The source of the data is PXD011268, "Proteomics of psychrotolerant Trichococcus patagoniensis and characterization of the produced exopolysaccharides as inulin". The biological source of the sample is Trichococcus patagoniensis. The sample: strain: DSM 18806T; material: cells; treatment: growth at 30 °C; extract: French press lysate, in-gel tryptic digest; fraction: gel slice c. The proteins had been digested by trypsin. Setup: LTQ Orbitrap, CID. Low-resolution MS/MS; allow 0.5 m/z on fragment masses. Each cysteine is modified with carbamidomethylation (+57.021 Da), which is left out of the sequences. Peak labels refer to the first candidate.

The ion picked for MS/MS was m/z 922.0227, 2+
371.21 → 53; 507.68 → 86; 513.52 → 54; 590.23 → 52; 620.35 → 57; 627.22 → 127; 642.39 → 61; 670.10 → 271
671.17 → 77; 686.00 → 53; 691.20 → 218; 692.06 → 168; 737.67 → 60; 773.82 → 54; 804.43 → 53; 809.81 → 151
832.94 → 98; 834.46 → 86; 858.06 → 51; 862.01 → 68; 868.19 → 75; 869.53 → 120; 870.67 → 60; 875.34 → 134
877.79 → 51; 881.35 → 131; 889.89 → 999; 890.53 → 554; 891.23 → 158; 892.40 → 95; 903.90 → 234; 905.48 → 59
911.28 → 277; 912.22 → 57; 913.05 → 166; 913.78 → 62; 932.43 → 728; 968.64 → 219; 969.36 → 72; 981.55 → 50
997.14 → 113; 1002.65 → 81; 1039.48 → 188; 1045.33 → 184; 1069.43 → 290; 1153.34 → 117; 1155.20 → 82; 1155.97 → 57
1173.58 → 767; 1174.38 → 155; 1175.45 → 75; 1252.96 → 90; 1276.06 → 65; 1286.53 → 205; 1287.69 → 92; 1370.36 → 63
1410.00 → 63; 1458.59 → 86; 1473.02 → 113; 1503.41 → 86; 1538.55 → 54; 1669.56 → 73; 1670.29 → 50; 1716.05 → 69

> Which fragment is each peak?
y11 1173.58, y9 932.43, b7 911.28, b5 670.10, b8 968.64, y6 691.20, y12 1286.53, b9 1039.48, y10 1045.33, parent-H2O^2+ 913.05, y11 isotope 1174.38, y8 875.34, y12 isotope 1287.69, b5 isotope 671.17, a5 642.39, b7 isotope 912.22, y5 620.35, b14-NH3 1538.55, y7 804.43, b3 371.21, y15^2+ 858.06

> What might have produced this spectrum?
KIEWLQIGAIAM(ox)QGLR
Assignment confidence: secure
Could also be: n/a